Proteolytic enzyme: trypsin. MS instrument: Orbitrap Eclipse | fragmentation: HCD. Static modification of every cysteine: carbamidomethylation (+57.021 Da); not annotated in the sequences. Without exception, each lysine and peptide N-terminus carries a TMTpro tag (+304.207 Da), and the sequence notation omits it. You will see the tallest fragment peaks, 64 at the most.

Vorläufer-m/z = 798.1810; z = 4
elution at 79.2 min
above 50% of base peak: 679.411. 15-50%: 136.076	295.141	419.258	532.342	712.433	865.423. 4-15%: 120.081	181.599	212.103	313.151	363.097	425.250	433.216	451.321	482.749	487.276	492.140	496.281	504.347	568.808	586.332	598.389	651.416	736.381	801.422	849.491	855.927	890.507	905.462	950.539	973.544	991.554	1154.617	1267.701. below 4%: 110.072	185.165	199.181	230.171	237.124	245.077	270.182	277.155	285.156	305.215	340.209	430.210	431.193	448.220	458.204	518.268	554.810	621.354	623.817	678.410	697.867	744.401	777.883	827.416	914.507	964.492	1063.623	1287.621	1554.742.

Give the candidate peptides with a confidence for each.
NLFPNTYLIVGVCSDELTHNFK - 0.99

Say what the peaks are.
451.32: y1, 598.39: y2, 712.43: y3, 849.49: y4, 425.25: y4++, 950.54: y5, 1063.62: y6, 697.87: y9++, 777.88: y10++, 827.42: y11++, 855.93: y12++, 905.46: y13++, 419.26: b1, 532.34: b2, 679.41: b3, 890.51: b5, 991.55: b6, 1154.62: b7, 1267.70: b8, 973.54: b6-H2O, 504.35: a2, 651.42: a3, 212.10: internal PN, 245.08: internal DE, 270.18: internal IVG, 277.16: internal YL, 295.14: internal PNT-H2O, 313.15: internal PNT, 363.10: internal CSD, 492.14: internal CSDE, 110.07: H immonium, 120.08: F immonium, 136.08: Y immonium, 305.22: tag ion

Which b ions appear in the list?
b1, b2, b3, b5, b6, b7 and b8.